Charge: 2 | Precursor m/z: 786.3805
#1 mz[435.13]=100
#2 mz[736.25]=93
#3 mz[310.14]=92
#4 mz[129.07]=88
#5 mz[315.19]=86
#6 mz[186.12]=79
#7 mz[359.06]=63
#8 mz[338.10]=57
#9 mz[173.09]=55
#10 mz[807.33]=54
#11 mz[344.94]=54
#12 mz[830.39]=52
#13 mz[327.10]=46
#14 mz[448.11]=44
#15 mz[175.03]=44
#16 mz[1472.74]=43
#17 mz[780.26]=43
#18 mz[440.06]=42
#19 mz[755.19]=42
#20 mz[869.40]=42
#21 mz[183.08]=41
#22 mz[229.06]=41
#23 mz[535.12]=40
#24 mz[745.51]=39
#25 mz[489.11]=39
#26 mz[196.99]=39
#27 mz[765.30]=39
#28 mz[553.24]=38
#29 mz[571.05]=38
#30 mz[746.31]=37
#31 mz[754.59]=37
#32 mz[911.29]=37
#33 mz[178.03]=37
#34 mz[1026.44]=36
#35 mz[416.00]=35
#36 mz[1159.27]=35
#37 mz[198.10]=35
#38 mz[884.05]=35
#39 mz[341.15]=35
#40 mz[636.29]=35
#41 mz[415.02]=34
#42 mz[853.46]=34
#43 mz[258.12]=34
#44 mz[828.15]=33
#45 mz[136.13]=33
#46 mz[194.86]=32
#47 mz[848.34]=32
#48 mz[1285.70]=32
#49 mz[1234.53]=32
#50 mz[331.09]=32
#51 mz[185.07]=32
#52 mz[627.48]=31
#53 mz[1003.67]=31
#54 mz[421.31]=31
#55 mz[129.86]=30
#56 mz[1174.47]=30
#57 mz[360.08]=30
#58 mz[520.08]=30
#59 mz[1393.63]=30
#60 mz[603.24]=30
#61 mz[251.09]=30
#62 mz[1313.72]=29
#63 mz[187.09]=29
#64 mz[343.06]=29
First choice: (carb)-MYNAELASVDFLR, 30% / anything else, 70%
Peak identities: Y immonium 136.13, y1 or b1 175.03, a2 310.14, b2 338.10, y3 435.13, y6 736.25, b6 765.30, y7 807.33, y11 1234.53

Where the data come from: Protease for the digest: trypsin. Precursors were fragmented using HCD. Fragments were measured at unit resolution, so match them within 0.5 m/z.